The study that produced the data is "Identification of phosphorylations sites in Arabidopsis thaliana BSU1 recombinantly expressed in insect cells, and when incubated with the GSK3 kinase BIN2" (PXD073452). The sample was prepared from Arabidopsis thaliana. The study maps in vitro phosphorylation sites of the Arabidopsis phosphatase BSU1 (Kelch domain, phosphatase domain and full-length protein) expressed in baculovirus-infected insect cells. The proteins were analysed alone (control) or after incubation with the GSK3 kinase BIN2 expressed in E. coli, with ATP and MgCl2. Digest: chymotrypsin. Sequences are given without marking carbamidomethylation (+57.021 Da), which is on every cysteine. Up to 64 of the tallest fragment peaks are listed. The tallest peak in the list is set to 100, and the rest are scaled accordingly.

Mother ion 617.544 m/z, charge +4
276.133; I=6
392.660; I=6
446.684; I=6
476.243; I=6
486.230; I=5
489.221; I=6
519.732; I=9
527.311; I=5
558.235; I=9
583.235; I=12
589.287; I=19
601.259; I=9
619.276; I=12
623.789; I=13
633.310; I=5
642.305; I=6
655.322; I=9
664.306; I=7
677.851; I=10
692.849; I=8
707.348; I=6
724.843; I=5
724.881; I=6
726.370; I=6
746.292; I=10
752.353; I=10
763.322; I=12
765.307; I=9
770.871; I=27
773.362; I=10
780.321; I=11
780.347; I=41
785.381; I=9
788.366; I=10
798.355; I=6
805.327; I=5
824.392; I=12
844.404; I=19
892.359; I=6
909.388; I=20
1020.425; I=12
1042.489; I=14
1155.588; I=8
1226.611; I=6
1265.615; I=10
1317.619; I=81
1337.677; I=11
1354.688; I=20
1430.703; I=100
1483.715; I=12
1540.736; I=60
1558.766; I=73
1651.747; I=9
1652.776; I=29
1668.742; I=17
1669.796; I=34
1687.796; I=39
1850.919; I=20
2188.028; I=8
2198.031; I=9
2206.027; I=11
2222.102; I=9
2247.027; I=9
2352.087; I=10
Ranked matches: {"NMRSQYEQLAEQNRKDAEAW": "highly likely"}
Modified residues: none
Molecular formula: C103H159N33O36S
Bond coverage: 8 of 19
From protein: Keratin, type I cytoskeletal 10 (KRT10, P13645)
Residues: 320-339
Species: Homo sapiens
Residues the ladder does not order: N1-M2, R3-S4, Q5-Y6, E11-E18, A19-W20
Peak assignments: 276.133 -> y2, 446.684 -> b7-NH3^2, 486.230 -> y8-H2O^2, 489.221 -> b4, 623.789 -> y10^2, 707.348 -> y12-NH3^2, 752.353 -> a6, 763.322 -> b6-NH3, 770.871 -> y13-H2O^2, 780.347 -> b6, 844.404 -> y14^2, 892.359 -> b7-NH3, 909.388 -> b7, 1020.425 -> b8-NH3, 1317.619 -> y11, 1430.703 -> y12, 1540.736 -> y13-H2O, 1558.766 -> y13, 1669.796 -> y14-H2O, 1687.796 -> y14, 2222.102 -> y18